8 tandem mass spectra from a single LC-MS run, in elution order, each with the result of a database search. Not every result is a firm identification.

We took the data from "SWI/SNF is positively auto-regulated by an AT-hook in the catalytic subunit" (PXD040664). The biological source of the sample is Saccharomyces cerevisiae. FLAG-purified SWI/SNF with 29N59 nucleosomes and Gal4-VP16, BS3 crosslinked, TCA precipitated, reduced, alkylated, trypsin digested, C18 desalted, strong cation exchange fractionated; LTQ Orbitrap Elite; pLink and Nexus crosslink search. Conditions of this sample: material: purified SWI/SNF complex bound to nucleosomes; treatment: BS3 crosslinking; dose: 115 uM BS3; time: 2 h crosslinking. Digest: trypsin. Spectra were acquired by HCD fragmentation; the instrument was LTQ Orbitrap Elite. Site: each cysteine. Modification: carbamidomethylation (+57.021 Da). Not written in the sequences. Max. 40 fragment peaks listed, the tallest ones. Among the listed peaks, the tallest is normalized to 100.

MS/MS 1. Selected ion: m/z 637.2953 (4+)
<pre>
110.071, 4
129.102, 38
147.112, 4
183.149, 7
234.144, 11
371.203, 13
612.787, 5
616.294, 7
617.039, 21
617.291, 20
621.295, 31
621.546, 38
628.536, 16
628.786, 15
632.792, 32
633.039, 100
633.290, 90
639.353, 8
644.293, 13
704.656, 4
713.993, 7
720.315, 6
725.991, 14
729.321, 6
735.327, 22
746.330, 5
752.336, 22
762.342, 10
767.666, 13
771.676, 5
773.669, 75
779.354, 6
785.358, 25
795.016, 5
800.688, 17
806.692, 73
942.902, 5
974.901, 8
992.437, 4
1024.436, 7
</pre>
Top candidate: KVDSGEERNEQEREIM[Oxidation]NDHSK
ID confidence: 0.90
Next best: n/a
Precursor mass error: +2.3 ppm
Bond coverage: 7 of 20
Protein match: SWI/SNF complex subunit SWI3 (SWI3, P32591)
Fragment annotation: [(147.112, "y1"), (234.144, "y2"), (371.203, "y3"), (644.293, "y15^3"), (735.327, "y18^3"), (773.669, "y19^3"), (806.692, "y20^3"), (616.294, "b6"), (725.991, "b18^3"), (771.676, "b19^3"), (800.688, "b20^3"), (129.102, "y1-18"), (628.786, "y10-18^2"), (621.295, "precursor-64^4"), (632.792, "precursor-18^4"), (633.039, "precursor-17^4"), (110.071, "immonium H"), (621.546, "precursor-64^4 M+1"), (633.290, "precursor-17^4 M+1")]

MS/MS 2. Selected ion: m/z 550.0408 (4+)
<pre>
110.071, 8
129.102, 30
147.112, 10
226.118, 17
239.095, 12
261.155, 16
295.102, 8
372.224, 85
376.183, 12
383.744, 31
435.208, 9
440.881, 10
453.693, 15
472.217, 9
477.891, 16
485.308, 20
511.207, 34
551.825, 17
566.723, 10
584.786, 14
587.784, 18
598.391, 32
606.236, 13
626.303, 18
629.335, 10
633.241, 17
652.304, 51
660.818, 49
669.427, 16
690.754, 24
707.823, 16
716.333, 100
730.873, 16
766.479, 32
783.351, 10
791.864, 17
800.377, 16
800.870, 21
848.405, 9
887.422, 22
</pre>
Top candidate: KLHQESEHANEQPAIIPQK
ID confidence: 0.90
Next best: n/a
Precursor mass error: +2.4 ppm
Bond coverage: 8 of 18
Protein match: Bud site selection protein 4 (BUD4, P47136)
Fragment annotation: [(147.112, "y1"), (372.224, "y3"), (485.308, "y4"), (598.391, "y5"), (669.427, "y6"), (766.479, "y7"), (383.744, "y7^2"), (587.784, "b10^2"), (652.304, "b11^2"), (435.208, "b11^3"), (716.333, "b12^2"), (477.891, "b12^3"), (800.377, "b14^2"), (129.102, "y1-18"), (707.823, "b12-17^2"), (791.864, "b14-17^2"), (848.405, "b15-17^2"), (226.118, "int(QP)"), (110.071, "immonium H")]

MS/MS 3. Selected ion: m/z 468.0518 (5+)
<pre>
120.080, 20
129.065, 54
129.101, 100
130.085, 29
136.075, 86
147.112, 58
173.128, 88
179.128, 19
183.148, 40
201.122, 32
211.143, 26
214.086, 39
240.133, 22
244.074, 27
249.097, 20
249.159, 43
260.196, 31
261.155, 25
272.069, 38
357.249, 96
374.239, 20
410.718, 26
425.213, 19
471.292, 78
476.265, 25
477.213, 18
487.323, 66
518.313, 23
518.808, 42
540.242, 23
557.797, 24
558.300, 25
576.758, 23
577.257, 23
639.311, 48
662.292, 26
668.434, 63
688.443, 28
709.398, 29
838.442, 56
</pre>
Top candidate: QHEM[Oxidation]KTQAAELQEKPLTPLK
ID confidence: 0.60
Next best: something else [0.40]
Fragment annotation: [(147.112, "y1"), (260.196, "y2"), (357.249, "y3"), (179.128, "y3^2"), (668.434, "y6"), (129.101, "y1-18"), (130.085, "y1-17"), (518.313, "y9-18^2"), (518.808, "y9-17^2"), (249.097, "b2-17"), (477.213, "b8-17^2"), (576.758, "b10-18^2"), (577.257, "b10-18^2 M+1")]

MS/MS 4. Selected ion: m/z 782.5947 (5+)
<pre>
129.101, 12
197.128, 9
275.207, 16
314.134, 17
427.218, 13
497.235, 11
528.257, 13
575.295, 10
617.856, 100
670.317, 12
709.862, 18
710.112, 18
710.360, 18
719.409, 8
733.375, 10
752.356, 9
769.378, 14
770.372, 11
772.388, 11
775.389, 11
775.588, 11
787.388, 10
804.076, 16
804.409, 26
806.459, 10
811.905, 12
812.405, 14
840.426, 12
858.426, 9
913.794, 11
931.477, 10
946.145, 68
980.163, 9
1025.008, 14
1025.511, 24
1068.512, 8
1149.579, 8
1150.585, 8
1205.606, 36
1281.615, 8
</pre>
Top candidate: QLGNTSSVANTPSEIPDAHKAEQEDIIEKTESVDKK
ID confidence: 0.60
Next best: something else [0.40]
Fragment annotation: [(275.207, "y2"), (931.477, "y16^2"), (733.375, "y19^3"), (1205.606, "y21^2"), (804.076, "y21^3"), (913.794, "y24^3"), (946.145, "y25^3"), (787.388, "b8"), (858.426, "b9"), (129.101, "y1-18"), (497.235, "b5-17"), (670.317, "b7-18"), (769.378, "b8-18"), (770.372, "b8-17"), (840.426, "b9-18"), (314.134, "int(PSE)"), (427.218, "int(PSEI)"), (804.409, "y21^3 M+1")]

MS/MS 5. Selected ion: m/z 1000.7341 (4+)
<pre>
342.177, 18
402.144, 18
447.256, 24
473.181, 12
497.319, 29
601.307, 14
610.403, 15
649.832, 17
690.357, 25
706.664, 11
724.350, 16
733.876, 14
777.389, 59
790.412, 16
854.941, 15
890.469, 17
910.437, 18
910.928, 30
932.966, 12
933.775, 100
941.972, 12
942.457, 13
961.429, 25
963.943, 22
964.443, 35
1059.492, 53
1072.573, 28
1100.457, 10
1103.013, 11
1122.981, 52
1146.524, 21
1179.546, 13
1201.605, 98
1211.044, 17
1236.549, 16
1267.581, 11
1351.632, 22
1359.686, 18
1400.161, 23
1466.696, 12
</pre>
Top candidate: KVKLEGSENSEPPALESSPVTGDNSPSEDFM[Oxidation]DIPKPR
ID confidence: 0.90
Next best: n/a
Precursor mass error: +0.4 ppm
Bond coverage: 11 of 36
Protein match: Transcription regulatory protein SNF2 (SNF2, P22082)
Fragment annotation: [(497.319, "y4"), (610.403, "y5"), (724.350, "y12^2"), (961.429, "y17^2"), (1059.492, "y19^2"), (706.664, "y19^3"), (1103.013, "y20^2"), (1146.524, "y21^2"), (1211.044, "y22^2"), (1267.581, "y23^2"), (1351.632, "y25^2"), (1400.161, "y26^2"), (933.775, "y26^3"), (1201.605, "b11"), (601.307, "b11^2"), (649.832, "b12^2"), (733.876, "b14^2"), (790.412, "b15^2"), (854.941, "b16^2"), (941.972, "b18^2"), (932.966, "b18-18^2")]

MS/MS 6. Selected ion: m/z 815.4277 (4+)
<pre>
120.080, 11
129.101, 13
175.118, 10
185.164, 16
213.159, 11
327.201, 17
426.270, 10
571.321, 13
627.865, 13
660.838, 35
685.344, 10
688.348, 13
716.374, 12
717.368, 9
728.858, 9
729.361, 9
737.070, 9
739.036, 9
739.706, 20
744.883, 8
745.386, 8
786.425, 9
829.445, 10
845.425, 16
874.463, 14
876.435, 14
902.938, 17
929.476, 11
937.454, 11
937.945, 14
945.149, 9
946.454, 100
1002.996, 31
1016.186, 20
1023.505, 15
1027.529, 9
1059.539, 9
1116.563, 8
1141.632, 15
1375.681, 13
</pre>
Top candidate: IVNVLSKCLNLISDSNINNSSVAEKEEIR
ID confidence: 0.90
Next best: n/a
Precursor mass error: -3.3 ppm
Bond coverage: 13 of 28
Protein match: SWI/SNF complex subunit SWI3 (SWI3, P32591)
Fragment annotation: [(175.118, "y1"), (874.463, "y7"), (1375.681, "y12"), (688.348, "y12^2"), (744.883, "y13^2"), (845.425, "y15^2"), (902.938, "y16^2"), (946.454, "y17^2"), (1002.996, "y18^2"), (1059.539, "y19^2"), (1116.563, "y20^2"), (945.149, "y25^3"), (1016.186, "y27^3"), (213.159, "b2"), (327.201, "b3"), (426.270, "b4"), (1141.632, "b10"), (571.321, "b10^2"), (627.865, "b11^2"), (937.454, "y17-18^2"), (937.945, "y17-17^2"), (185.164, "a2"), (745.386, "y13^2 M+1")]

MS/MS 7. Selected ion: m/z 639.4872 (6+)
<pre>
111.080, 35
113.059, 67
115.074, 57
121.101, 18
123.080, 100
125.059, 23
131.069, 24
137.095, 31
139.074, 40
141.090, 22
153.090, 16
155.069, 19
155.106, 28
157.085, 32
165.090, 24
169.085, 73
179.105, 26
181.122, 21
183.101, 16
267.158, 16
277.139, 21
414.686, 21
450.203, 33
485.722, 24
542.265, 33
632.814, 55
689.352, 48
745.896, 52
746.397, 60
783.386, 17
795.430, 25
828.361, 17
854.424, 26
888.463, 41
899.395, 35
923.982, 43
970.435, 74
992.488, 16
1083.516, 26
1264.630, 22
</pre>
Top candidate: AAGHYQAEAALLQCTADTLADAVLITTAHAWQHQGK
ID confidence: 0.90
Next best: n/a
Precursor mass error: -0.1 ppm
Bond coverage: 13 of 35
Protein match: Beta-galactosidase (lacZ, P00722)
Fragment annotation: [(783.386, "y6"), (854.424, "y7"), (1264.630, "y11"), (632.814, "y11^2"), (689.352, "y12^2"), (745.896, "y13^2"), (795.430, "y14^2"), (888.463, "y16^2"), (923.982, "y17^2"), (169.085, "b4^2"), (828.361, "b8"), (414.686, "b8^2"), (899.395, "b9"), (450.203, "b9^2"), (970.435, "b10"), (485.722, "b10^2"), (1083.516, "b11"), (542.265, "b11^2"), (746.397, "y13^2 M+1")]

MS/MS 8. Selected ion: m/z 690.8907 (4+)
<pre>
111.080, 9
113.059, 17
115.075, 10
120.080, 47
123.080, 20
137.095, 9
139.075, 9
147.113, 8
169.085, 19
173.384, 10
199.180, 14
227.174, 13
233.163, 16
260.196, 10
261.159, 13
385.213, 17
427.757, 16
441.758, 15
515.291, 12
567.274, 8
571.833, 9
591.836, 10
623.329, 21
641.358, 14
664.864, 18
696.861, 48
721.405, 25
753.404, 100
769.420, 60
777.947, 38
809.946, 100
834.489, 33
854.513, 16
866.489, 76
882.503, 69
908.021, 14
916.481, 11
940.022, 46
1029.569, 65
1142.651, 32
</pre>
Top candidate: LERLEQLFLLIFPREDLDM[Oxidation]ILK
ID confidence: 0.90
Next best: n/a
Precursor mass error: +1.5 ppm
Bond coverage: 10 of 21
Protein match: Regulatory protein GAL4 (GAL4, P04386)
Fragment annotation: [(147.113, "y1"), (260.196, "y2"), (623.329, "y10^2"), (696.861, "y11^2"), (753.404, "y12^2"), (809.946, "y13^2"), (866.489, "y14^2"), (940.022, "y15^2"), (641.358, "b5"), (769.420, "b6"), (385.213, "b6^2"), (882.503, "b7"), (441.758, "b7^2"), (1029.569, "b8"), (515.291, "b8^2"), (1142.651, "b9"), (571.833, "b9^2"), (664.864, "y11-64^2"), (721.405, "y12-64^2"), (777.947, "y13-64^2"), (834.489, "y14-64^2"), (908.021, "y15-64^2"), (854.513, "a7"), (199.180, "int(LL-28)"), (227.174, "int(LL)"), (233.163, "int(LF-28)"), (261.159, "int(LF)"), (120.080, "immonium F")]